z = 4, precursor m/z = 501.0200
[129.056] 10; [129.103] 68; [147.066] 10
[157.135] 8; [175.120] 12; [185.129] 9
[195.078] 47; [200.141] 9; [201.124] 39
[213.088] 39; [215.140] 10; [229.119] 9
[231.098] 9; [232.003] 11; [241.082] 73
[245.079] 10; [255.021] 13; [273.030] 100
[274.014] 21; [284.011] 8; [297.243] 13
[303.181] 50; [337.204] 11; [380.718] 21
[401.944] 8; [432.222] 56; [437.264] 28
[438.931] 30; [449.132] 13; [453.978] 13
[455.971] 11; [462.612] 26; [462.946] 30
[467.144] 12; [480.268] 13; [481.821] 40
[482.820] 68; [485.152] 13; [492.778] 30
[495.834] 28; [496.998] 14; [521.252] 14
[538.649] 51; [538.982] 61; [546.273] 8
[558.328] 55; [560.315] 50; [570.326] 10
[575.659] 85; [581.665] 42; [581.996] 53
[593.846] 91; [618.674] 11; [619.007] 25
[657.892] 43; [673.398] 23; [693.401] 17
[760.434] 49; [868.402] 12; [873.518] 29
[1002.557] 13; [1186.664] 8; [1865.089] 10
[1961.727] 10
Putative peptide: EEEDLAKAIELSLKEQR
Est. probability: 99%
Mods: none | Matched intensity: 59% | Cleavages seen: 14 of 16 | Source protein: Signal transducing adapter molecule 1 (STAM, Q92783) | Protein's organism: Homo sapiens | Measured neutral mass: 2000.051 Da | Stretches of unproven order: D4-L5
Fragment annotation:
ion	m/z
internal-LA-CO	157.135
y1	175.120
internal-LA	185.129
internal-AK	200.141
internal-LS	201.124
internal-DL	229.119
a2	231.098
b2-H2O	241.082
internal-ED	245.079
y2	303.181
y5 2+	337.204
y6 2+	380.718
y3	432.222
y7 2+	437.264
y11 3+	438.931
y12 3+	462.612
y12 3+ iso1	462.946
b4-H2O	485.152
y8-H2O 2+	492.778
y14 3+	538.649
y14 3+ iso1	538.982
y9 2+	558.328
y4	560.315
y15 3+	581.665
y15 3+ iso1	581.996
y10 2+	593.846
y11 2+	657.892
y5	673.398
y12 2+	693.401
y6	760.434
b8-H2O	868.402
y7	873.518
y8	1002.557
y10	1186.664

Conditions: Material from Homo sapiens was analysed. Proteins were proteolysed with trypsin. Which fragmentation method? HCD.